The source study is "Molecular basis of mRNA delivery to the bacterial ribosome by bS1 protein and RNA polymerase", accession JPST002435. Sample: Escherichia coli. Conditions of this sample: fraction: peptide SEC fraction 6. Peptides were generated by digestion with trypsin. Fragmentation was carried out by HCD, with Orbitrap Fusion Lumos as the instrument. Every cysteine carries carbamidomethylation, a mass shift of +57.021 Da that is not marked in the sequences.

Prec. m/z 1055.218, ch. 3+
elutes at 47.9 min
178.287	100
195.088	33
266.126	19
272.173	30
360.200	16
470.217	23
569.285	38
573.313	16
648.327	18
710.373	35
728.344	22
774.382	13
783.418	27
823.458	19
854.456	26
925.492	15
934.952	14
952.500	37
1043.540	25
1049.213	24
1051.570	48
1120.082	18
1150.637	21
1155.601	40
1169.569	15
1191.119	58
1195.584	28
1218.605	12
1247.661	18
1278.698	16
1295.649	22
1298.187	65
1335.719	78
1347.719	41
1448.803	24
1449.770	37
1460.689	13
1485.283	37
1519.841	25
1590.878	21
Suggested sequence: GHAGFVTLAAEDYQLAALGQVVELHNVGQR
Certainty: 99%
Mods: none; Monoisotopic mass: 3162.6210 Da; Bond coverage: 22 of 29; From protein: 2-octaprenyl-6-methoxyphenol hydroxylase (ubiH, P25534); Taxon: Escherichia coli; Order not shown by the fragments: G1-H2, G4-F5, E11-D12, Y13-Q14, N26-V27, G28-R30
Assignments:
m/z 195.088: b2
m/z 266.126: b3
m/z 360.200: y3
m/z 470.217: b5
m/z 569.285: b6
m/z 573.313: y5
m/z 710.373: y6
m/z 783.418: b8
m/z 823.458: y7
m/z 854.456: b9
m/z 925.492: b10
m/z 952.500: y8
m/z 1049.213: precursor-18^3
m/z 1051.570: y9
m/z 1120.082: y20^2
m/z 1150.637: y10
m/z 1155.601: y21^2
m/z 1169.569: b12
m/z 1191.119: y22^2
m/z 1247.661: y23^2
m/z 1278.698: y11
m/z 1298.187: y24^2
m/z 1335.719: y12
m/z 1347.719: y25^2
m/z 1448.803: y13
m/z 1449.770: y27^2
m/z 1460.689: b14
m/z 1485.283: y28^2
m/z 1519.841: y14
m/z 1590.878: y15